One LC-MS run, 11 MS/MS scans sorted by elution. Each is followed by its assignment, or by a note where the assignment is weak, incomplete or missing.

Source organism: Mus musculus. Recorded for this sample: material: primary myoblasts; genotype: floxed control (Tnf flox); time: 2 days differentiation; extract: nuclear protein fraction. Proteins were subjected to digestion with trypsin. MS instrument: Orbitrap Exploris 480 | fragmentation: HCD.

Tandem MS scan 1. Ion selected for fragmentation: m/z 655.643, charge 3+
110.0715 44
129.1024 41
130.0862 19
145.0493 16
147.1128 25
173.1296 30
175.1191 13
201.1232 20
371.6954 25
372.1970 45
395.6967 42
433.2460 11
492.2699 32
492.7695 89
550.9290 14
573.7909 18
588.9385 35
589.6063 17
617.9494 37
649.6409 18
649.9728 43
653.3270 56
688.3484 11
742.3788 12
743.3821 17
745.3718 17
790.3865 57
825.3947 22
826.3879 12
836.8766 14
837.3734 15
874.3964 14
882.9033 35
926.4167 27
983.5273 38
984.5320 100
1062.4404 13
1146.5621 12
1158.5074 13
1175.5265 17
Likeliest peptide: LSDC[+57.0215]NKENTLHGYGTQK
Conf.: almost certain
Protein: TRIO and F-actin-binding protein (Triobp, Q99KW3); Location: 1546-1562
Fragment ions:
110.0715 44 H immonium
129.1024 41 y1-H2O
130.0862 19 y1-NH3
145.0493 16 none
147.1128 25 y1
173.1296 30 a2
175.1191 13 none
201.1232 20 b2
371.6954 25 none
372.1970 45 none
395.6967 42 y7^2
433.2460 11 y4
492.2699 32 none
492.7695 89 none
550.9290 14 none
573.7909 18 none
588.9385 35 y15^3
589.6063 17 none
617.9494 37 y16^3
649.6409 18 precursor-H2O^3
649.9728 43 precursor-NH3^3
653.3270 56 y6
688.3484 11 y12^2
742.3788 12 none
743.3821 17 none
745.3718 17 y13^2
790.3865 57 y7
825.3947 22 y14^2
826.3879 12 none
836.8766 14 b15-H2O^2
837.3734 15 b15-NH3^2
874.3964 14 y15-NH3^2
882.9033 35 y15^2
926.4167 27 y16^2
983.5273 38 none
984.5320 100 none
1062.4404 13 b9
1146.5621 12 none
1158.5074 13 b10-NH3
1175.5265 17 b10

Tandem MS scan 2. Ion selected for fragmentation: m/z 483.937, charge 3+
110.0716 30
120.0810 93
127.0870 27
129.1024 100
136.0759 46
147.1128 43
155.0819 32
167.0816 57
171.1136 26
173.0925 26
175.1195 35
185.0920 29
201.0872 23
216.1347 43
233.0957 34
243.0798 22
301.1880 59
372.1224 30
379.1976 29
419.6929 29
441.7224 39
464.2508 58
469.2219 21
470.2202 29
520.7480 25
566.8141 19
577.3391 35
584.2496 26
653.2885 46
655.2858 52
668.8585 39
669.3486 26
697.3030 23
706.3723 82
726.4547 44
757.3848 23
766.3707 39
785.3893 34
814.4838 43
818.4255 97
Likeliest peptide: LGFVSKPSVSATEK
Conf.: highly likely
Protein: RNA-binding protein 26 (Rbm26, Q6NZN0); Location: 678-691
Fragment ions:
110.0716 30 none
120.0810 93 F immonium
127.0870 27 none
129.1024 100 y1-H2O
136.0759 46 none
147.1128 43 y1
155.0819 32 none
167.0816 57 none
171.1136 26 b2
173.0925 26 none
175.1195 35 none
185.0920 29 none
201.0872 23 none
216.1347 43 none
233.0957 34 none
243.0798 22 none
301.1880 59 none
372.1224 30 none
379.1976 29 none
419.6929 29 none
441.7224 39 none
464.2508 58 none
469.2219 21 none
470.2202 29 none
520.7480 25 none
566.8141 19 y11^2
577.3391 35 none
584.2496 26 none
653.2885 46 none
655.2858 52 none
668.8585 39 y13^2
669.3486 26 none
697.3030 23 none
706.3723 82 none
726.4547 44 none
757.3848 23 none
766.3707 39 none
785.3893 34 none
814.4838 43 none
818.4255 97 y8

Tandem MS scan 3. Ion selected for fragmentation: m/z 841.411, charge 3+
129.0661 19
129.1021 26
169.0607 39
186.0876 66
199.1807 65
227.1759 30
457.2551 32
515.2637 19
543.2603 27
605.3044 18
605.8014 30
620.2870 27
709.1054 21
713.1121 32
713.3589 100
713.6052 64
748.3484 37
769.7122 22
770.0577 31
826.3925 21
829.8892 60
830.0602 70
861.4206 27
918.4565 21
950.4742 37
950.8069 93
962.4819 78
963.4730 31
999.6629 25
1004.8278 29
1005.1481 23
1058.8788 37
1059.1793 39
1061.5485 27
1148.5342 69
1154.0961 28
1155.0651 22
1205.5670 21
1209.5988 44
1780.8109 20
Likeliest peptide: ILGENSKPNYGC[+57.0215]QVTIQSEQEK
Conf.: highly likely
Protein: Activating signal cointegrator 1 complex subunit 3 (Ascc3, E9PZJ8); Location: 313-334
Fragment ions:
129.0661 19 none
129.1021 26 y1-H2O
169.0607 39 none
186.0876 66 none
199.1807 65 a2
227.1759 30 b2
457.2551 32 none
515.2637 19 none
543.2603 27 none
605.3044 18 none
605.8014 30 none
620.2870 27 y5
709.1054 21 none
713.1121 32 none
713.3589 100 none
713.6052 64 none
748.3484 37 y6
769.7122 22 none
770.0577 31 none
826.3925 21 none
829.8892 60 none
830.0602 70 none
861.4206 27 y7
918.4565 21 none
950.4742 37 none
950.8069 93 none
962.4819 78 y8
963.4730 31 none
999.6629 25 none
1004.8278 29 none
1005.1481 23 none
1058.8788 37 none
1059.1793 39 none
1061.5485 27 y9
1148.5342 69 y20^2
1154.0961 28 none
1155.0651 22 none
1205.5670 21 none
1209.5988 44 none
1780.8109 20 y15

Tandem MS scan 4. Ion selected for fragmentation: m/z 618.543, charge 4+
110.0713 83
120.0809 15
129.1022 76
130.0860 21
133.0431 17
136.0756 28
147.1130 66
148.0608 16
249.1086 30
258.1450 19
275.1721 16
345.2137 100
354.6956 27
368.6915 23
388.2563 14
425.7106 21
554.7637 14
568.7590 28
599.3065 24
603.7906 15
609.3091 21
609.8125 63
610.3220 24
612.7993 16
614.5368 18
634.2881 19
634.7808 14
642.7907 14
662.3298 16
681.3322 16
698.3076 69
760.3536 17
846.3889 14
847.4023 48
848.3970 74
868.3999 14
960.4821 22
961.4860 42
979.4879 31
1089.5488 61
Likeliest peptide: LREEAHNMGSVHMSEIC[+57.0215]TELK
Conf.: highly likely
Protein: WW domain-containing adapter protein with coiled-coil (Wac, Q924H7); Location: 585-605
Fragment ions:
110.0713 83 H immonium
120.0809 15 none
129.1022 76 y1-H2O
130.0860 21 y1-NH3
133.0431 17 C(cam) immonium
136.0756 28 none
147.1130 66 y1
148.0608 16 none
249.1086 30 none
258.1450 19 none
275.1721 16 none
345.2137 100 none
354.6956 27 none
368.6915 23 b6^2
388.2563 14 none
425.7106 21 b7^2
554.7637 14 none
568.7590 28 none
599.3065 24 b5
603.7906 15 b11-H2O^2
609.3091 21 none
609.8125 63 none
610.3220 24 none
612.7993 16 b11^2
614.5368 18 none
634.2881 19 none
634.7808 14 none
642.7907 14 none
662.3298 16 none
681.3322 16 b12^2
698.3076 69 none
760.3536 17 none
846.3889 14 none
847.4023 48 none
848.3970 74 none
868.3999 14 y15^2
960.4821 22 none
961.4860 42 none
979.4879 31 y8
1089.5488 61 none

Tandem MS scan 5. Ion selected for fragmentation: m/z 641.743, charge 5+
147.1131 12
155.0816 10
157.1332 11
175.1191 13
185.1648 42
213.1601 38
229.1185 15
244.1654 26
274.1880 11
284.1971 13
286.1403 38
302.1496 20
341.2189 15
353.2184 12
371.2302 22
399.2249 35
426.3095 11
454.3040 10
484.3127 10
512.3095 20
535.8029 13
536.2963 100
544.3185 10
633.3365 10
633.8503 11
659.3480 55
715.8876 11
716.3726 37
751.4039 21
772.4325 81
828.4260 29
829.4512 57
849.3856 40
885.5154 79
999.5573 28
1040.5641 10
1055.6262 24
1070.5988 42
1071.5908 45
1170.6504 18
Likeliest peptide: GAAAQGQTHTVAVQAQALAAQAAVAAHAVQTHR
Conf.: about even
Fragment ions:
147.1131 12 none
155.0816 10 none
157.1332 11 none
175.1191 13 y1
185.1648 42 none
213.1601 38 none
229.1185 15 none
244.1654 26 none
274.1880 11 none
284.1971 13 none
286.1403 38 none
302.1496 20 none
341.2189 15 none
353.2184 12 none
371.2302 22 none
399.2249 35 none
426.3095 11 none
454.3040 10 none
484.3127 10 none
512.3095 20 none
535.8029 13 none
536.2963 100 y10-H2O^2
544.3185 10 none
633.3365 10 none
633.8503 11 none
659.3480 55 none
715.8876 11 y14^2
716.3726 37 none
751.4039 21 y15^2
772.4325 81 none
828.4260 29 none
829.4512 57 none
849.3856 40 none
885.5154 79 none
999.5573 28 none
1040.5641 10 none
1055.6262 24 none
1070.5988 42 none
1071.5908 45 y10-H2O
1170.6504 18 none
Probably mixed in: IDGLLIDQIQR, charge 2, m/z 642.37; its peaks: b2 229.1185, b3 286.1403, b4 399.2249, b5 512.3095, y4 544.3185, y5 659.3480, y6 772.4325, y7 885.5154, y9 1055.6262, y10 1170.6504

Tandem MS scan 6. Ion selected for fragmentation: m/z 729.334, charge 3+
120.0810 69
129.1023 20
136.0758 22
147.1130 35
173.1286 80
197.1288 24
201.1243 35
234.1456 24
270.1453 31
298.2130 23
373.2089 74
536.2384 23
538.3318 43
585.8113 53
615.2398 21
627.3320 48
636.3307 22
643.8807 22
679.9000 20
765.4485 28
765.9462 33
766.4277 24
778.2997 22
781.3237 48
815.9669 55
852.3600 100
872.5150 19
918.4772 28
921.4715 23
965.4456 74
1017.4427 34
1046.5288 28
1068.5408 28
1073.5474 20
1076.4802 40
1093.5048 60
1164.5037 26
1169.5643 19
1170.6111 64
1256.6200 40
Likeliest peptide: DNQEQYTTIQIANMMEEK
Conf.: highly likely
Fragment ions:
120.0810 69 none
129.1023 20 y1-H2O
136.0758 22 Y immonium
147.1130 35 y1
173.1286 80 none
197.1288 24 none
201.1243 35 none
234.1456 24 none
270.1453 31 none
298.2130 23 none
373.2089 74 none
536.2384 23 y4
538.3318 43 none
585.8113 53 none
615.2398 21 b5
627.3320 48 none
636.3307 22 none
643.8807 22 none
679.9000 20 none
765.4485 28 none
765.9462 33 none
766.4277 24 none
778.2997 22 b6
781.3237 48 y6
815.9669 55 none
852.3600 100 y7
872.5150 19 none
918.4772 28 none
921.4715 23 none
965.4456 74 y8
1017.4427 34 none
1046.5288 28 none
1068.5408 28 none
1073.5474 20 none
1076.4802 40 y9-NH3
1093.5048 60 y9
1164.5037 26 none
1169.5643 19 none
1170.6111 64 none
1256.6200 40 none

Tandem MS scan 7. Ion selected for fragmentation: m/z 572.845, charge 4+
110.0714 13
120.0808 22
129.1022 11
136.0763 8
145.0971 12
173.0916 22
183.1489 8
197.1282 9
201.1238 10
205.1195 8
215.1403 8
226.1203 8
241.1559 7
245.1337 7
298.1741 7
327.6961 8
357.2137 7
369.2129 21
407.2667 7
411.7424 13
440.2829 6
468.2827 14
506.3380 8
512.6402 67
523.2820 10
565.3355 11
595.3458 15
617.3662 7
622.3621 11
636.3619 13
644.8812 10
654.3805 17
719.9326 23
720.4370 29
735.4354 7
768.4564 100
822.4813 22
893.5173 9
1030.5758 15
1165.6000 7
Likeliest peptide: TALPSIAVPPVLVHAPQIHVTK
Conf.: highly likely
Protein: Rho GTPase-activating protein 29 (Arhgap29, Q8CGF1); Location: 1188-1209
Fragment ions:
110.0714 13 H immonium
120.0808 22 none
129.1022 11 y1-H2O
136.0763 8 none
145.0971 12 a2
173.0916 22 b2
183.1489 8 none
197.1282 9 VP internal
201.1238 10 SI internal
205.1195 8 none
215.1403 8 none
226.1203 8 PQ internal
241.1559 7 none
245.1337 7 none
298.1741 7 LPS internal
327.6961 8 none
357.2137 7 none
369.2129 21 ALPS internal
407.2667 7 PPVL internal
411.7424 13 y7^2
440.2829 6 none
468.2827 14 PSIAV internal
506.3380 8 none
512.6402 67 y14^3
523.2820 10 none
565.3355 11 PSIAVP internal
595.3458 15 none
617.3662 7 none
622.3621 11 none
636.3619 13 none
644.8812 10 none
654.3805 17 b7
719.9326 23 y13^2
720.4370 29 y13^2 M+1
735.4354 7 b8-H2O
768.4564 100 y14^2
822.4813 22 y7
893.5173 9 y8
1030.5758 15 y9
1165.6000 7 none

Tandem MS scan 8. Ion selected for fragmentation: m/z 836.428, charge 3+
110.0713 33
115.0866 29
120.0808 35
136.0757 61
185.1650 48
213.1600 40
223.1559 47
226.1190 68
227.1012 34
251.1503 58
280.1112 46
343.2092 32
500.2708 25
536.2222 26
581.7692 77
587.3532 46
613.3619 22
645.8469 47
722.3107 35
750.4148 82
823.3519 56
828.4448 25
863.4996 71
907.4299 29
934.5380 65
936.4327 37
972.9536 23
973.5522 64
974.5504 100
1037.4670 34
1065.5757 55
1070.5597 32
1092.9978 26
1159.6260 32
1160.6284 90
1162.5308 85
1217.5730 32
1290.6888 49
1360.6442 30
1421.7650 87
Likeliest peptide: LVESAIQSMEEPQMALYLQQAK
Conf.: highly likely
Protein: Tripartite motif-containing protein 54 (Trim54, Q9ERP3); Location: 263-284
Fragment ions:
110.0713 33 none
115.0866 29 none
120.0808 35 none
136.0757 61 Y immonium
185.1650 48 a2
213.1600 40 b2
223.1559 47 none
226.1190 68 none
227.1012 34 none
251.1503 58 none
280.1112 46 none
343.2092 32 none
500.2708 25 b5
536.2222 26 none
581.7692 77 none
587.3532 46 y5
613.3619 22 b6
645.8469 47 y11^2
722.3107 35 none
750.4148 82 y6
823.3519 56 none
828.4448 25 b8
863.4996 71 y7
907.4299 29 none
934.5380 65 y8
936.4327 37 none
972.9536 23 none
973.5522 64 none
974.5504 100 none
1037.4670 34 none
1065.5757 55 y9
1070.5597 32 none
1092.9978 26 none
1159.6260 32 none
1160.6284 90 none
1162.5308 85 none
1217.5730 32 b11
1290.6888 49 y11
1360.6442 30 none
1421.7650 87 none
Probably mixed in: VLTVAC[+57.0215]AFTGEPTPEITWSC[+57.0215]GGR, charge 3, m/z 837.07; its peaks: y5 536.2222, y7 823.3519, y8 936.4327, y10 1162.5308

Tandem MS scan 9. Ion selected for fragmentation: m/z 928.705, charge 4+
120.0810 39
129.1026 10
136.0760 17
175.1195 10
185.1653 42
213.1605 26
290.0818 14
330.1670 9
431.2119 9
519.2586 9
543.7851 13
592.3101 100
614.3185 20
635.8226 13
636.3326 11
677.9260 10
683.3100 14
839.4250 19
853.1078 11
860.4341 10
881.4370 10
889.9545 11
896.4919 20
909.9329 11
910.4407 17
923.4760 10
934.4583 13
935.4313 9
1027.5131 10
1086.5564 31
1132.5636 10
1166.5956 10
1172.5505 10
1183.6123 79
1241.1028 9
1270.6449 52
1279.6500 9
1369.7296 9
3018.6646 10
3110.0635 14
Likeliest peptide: LVSELTPLTVHEGDDATFQC[+57.0215]EVSPPDAEVTWLR
Conf.: highly likely
Protein: Obscurin-like protein 1 (Obsl1, D3YYU8); Location: 1270-1302
Fragment ions:
120.0810 39 F immonium
129.1026 10 none
136.0760 17 none
175.1195 10 y1
185.1653 42 a2
213.1605 26 b2
290.0818 14 C[+57.0215]E internal
330.1670 9 SEL internal
431.2119 9 SELT internal
519.2586 9 none
543.7851 13 y9^2
592.3101 100 y10^2
614.3185 20 none
635.8226 13 y11^2
636.3326 11 none
677.9260 10 none
683.3100 14 none
839.4250 19 b16^2
853.1078 11 none
860.4341 10 none
881.4370 10 none
889.9545 11 b17^2
896.4919 20 none
909.9329 11 none
910.4407 17 none
923.4760 10 none
934.4583 13 none
935.4313 9 none
1027.5131 10 b19^2
1086.5564 31 y9
1132.5636 10 none
1166.5956 10 y10-NH3
1172.5505 10 none
1183.6123 79 y10
1241.1028 9 none
1270.6449 52 y11
1279.6500 9 none
1369.7296 9 y12
3018.6646 10 none
3110.0635 14 none

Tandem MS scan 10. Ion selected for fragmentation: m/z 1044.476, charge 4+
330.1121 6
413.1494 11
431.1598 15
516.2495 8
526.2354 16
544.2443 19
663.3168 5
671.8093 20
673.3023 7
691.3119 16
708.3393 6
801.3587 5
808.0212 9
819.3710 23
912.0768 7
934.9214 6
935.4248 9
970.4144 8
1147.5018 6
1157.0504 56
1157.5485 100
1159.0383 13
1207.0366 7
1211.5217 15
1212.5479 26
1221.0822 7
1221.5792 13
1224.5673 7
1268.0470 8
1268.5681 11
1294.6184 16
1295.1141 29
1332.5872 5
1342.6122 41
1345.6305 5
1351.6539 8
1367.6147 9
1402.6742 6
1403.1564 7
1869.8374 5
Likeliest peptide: C[+57.0215]SDYDSDGSHDLIGTFHTTLAQLQAVPAEFEC[+57.0215]VHPEK
Conf.: about even
Fragment ions:
330.1121 6 none
413.1494 11 none
431.1598 15 none
516.2495 8 none
526.2354 16 none
544.2443 19 none
663.3168 5 none
671.8093 20 y11^2
673.3023 7 none
691.3119 16 none
708.3393 6 none
801.3587 5 none
808.0212 9 b22^3
819.3710 23 none
912.0768 7 b25^3
934.9214 6 none
935.4248 9 none
970.4144 8 none
1147.5018 6 b21^2
1157.0504 56 none
1157.5485 100 none
1159.0383 13 none
1207.0366 7 none
1211.5217 15 b22^2
1212.5479 26 none
1221.0822 7 none
1221.5792 13 none
1224.5673 7 none
1268.0470 8 b23^2
1268.5681 11 none
1294.6184 16 none
1295.1141 29 none
1332.5872 5 none
1342.6122 41 y11
1345.6305 5 none
1351.6539 8 none
1367.6147 9 b25^2
1402.6742 6 none
1403.1564 7 none
1869.8374 5 none

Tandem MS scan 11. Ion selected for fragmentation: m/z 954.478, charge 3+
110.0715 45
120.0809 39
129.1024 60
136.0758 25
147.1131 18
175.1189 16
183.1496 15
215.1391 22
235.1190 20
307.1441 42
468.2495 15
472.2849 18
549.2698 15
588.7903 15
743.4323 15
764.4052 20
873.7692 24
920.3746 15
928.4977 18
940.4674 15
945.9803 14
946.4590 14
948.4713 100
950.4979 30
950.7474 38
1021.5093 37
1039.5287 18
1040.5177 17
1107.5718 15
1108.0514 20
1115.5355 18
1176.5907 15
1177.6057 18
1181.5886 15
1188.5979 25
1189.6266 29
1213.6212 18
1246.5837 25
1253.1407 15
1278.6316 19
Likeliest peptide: EIKDFKDFYLSIADHYVEVLEC[+57.0215]K
Conf.: highly likely
Protein: Cartilage-associated protein (Crtap, Q9CYD3); Location: 251-273
Fragment ions:
110.0715 45 H immonium
120.0809 39 F immonium
129.1024 60 y1-H2O
136.0758 25 Y immonium
147.1131 18 y1
175.1189 16 none
183.1496 15 none
215.1391 22 a2
235.1190 20 b4-NH3^2
307.1441 42 y2
468.2495 15 b4-H2O
472.2849 18 none
549.2698 15 y4
588.7903 15 y9^2
743.4323 15 none
764.4052 20 none
873.7692 24 y21^3
920.3746 15 none
928.4977 18 none
940.4674 15 none
945.9803 14 none
946.4590 14 none
948.4713 100 precursor-H2O^3
950.4979 30 none
950.7474 38 none
1021.5093 37 y8-H2O
1039.5287 18 y8
1040.5177 17 none
1107.5718 15 none
1108.0514 20 none
1115.5355 18 none
1176.5907 15 y9
1177.6057 18 none
1181.5886 15 none
1188.5979 25 y19^2
1189.6266 29 none
1213.6212 18 b20^2
1246.5837 25 none
1253.1407 15 none
1278.6316 19 none